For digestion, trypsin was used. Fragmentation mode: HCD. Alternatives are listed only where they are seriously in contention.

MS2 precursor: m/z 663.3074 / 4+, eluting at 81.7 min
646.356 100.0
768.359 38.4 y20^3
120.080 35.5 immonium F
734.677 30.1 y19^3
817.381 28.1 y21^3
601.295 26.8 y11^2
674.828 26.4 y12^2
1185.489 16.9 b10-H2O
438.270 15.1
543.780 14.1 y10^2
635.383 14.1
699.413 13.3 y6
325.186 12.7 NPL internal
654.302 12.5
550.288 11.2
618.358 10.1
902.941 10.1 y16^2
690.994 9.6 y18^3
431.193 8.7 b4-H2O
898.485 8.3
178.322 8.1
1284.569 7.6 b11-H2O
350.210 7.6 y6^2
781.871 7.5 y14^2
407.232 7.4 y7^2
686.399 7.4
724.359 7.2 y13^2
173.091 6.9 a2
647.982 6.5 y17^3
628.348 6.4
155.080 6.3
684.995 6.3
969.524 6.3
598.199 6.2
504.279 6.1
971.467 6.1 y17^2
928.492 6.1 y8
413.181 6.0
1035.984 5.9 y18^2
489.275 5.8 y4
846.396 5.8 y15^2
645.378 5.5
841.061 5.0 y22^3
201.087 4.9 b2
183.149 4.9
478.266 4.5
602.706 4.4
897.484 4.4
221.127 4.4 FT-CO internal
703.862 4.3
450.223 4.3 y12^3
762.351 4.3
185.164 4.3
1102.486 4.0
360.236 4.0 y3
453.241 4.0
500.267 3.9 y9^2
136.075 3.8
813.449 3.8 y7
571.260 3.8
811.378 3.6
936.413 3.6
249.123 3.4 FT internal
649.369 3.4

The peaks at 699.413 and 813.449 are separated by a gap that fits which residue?
A gap of 114.036 fits asparagine (N), residue mass 114.043.

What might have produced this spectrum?
EAFTMEHLEDVFDSADNPLEGRK - 99%

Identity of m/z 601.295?
It is y11^2 at m/z 601.295: the last 11 residues (DSADNPLEGRK), charge 2+.

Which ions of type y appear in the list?
y3, y4, y6, y7, y8, y9, y10, y11, y12, y13, y14, y15, y16, y17, y18, y19, y20, y21 and y22.

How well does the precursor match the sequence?
We calculate m/z 663.3077, so the error is -0.5 ppm.

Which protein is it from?
DNA-directed RNA polymerase (RHTO0S_19e02036g, A0A061BFA9, Rhodotorula toruloides), residues 844 to 866 (shared; other genes: 1).